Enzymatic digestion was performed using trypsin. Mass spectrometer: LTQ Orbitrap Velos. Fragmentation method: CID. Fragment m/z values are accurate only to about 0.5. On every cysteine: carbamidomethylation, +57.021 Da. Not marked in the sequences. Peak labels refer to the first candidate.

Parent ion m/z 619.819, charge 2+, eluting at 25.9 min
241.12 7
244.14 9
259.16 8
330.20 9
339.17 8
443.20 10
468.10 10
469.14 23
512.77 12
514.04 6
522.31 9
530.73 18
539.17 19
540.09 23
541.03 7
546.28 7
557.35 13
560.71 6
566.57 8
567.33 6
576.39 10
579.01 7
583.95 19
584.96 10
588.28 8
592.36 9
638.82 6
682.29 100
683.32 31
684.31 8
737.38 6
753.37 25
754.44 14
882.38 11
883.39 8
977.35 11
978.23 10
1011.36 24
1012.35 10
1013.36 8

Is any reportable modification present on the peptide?
Nope.

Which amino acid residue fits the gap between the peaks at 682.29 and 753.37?
Gap: 71.08 | Match: alanine (A) | Residue mass: 71.04

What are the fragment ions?
244.14 y2, 443.20 y4, 682.29 y7, 753.37 y8, 882.38 y9, 1011.36 y10, 339.17 b3-H2O, 468.10 b4-H2O, 469.14 b4-NH3, 539.17 b5-H2O, 540.09 b5-NH3, 977.35 b10-H2O, 541.03 b5-NH3 M+1, 683.32 y7 M+1, 754.44 y8 M+1, 1012.35 y10 M+1

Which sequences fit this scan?
QVEEAPAAAQPK - 99%

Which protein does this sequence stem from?
Transporter (PP_2853, Q88IZ6), residues 60 to 71.

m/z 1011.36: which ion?
That's y10 at m/z 1011.36, in other words the last 10 residues (EEAPAAAQPK), charge 1+.